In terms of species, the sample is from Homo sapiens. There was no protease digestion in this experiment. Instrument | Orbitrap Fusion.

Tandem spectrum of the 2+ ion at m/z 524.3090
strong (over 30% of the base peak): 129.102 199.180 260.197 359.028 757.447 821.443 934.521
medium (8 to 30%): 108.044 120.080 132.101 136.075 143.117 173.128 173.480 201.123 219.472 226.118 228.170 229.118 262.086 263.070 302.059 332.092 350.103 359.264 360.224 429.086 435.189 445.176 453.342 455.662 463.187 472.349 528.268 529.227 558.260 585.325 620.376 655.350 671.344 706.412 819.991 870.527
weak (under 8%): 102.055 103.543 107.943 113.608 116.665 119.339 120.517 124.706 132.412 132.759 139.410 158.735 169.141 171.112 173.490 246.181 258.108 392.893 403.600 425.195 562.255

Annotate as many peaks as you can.
y1 (132.101) | a2 (199.180) | y2 (260.197) | int. DM(ox)S-H2O (332.092) | int. DM(ox)S (350.103) | y3 (359.264) | int. LDM(ox)S (463.187) | y4 (472.349) | b5-H2O (558.260) | b6-H2O (671.344) | y6 (706.412) | y7-CH4SO (757.447) | y7 (821.443) | y8-CH4SO (870.527) | y8 (934.521)

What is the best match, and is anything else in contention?
1. LLDM(ox)SLVKL | 99%

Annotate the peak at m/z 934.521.
m/z 934.521 corresponds to y8, i.e. the last 8 residues (LDMSLVKL), charge 1+.

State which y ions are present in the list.
y1, y2, y3, y4, y6, y7 and y8.

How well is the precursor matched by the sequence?
The calculated m/z equals 524.3096; accordingly, the error equals -1.1 ppm.

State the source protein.
Cell division cycle-associated protein 4 (CDCA4, Q9BXL8), residues 37 to 45.